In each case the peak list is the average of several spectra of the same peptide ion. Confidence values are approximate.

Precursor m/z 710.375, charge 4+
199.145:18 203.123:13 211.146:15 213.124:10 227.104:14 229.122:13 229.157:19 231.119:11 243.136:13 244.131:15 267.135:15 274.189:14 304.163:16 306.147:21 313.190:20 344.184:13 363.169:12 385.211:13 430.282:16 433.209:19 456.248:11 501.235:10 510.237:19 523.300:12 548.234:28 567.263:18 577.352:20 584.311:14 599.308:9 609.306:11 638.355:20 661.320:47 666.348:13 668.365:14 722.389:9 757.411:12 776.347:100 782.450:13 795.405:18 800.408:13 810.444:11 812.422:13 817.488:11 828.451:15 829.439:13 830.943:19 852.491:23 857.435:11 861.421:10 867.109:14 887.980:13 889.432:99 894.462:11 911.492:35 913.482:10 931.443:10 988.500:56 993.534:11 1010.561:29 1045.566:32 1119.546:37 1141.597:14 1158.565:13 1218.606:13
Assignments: y2 267.135, y3-H2O 306.147, b4 385.211, y5-H2O 510.237, y6-H2O 609.306, b7-H2O 668.365, y7-H2O 722.389, b8 757.411, b9-H2O 810.444, b9 828.451, y24-H2O^2+ 1218.606
Shortlist:
- AALESTLAAITESLKEGDAVQLVGFGTF [weak, 60%]

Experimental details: The sample comes from Escherichia coli. Fragmentation type: HCD.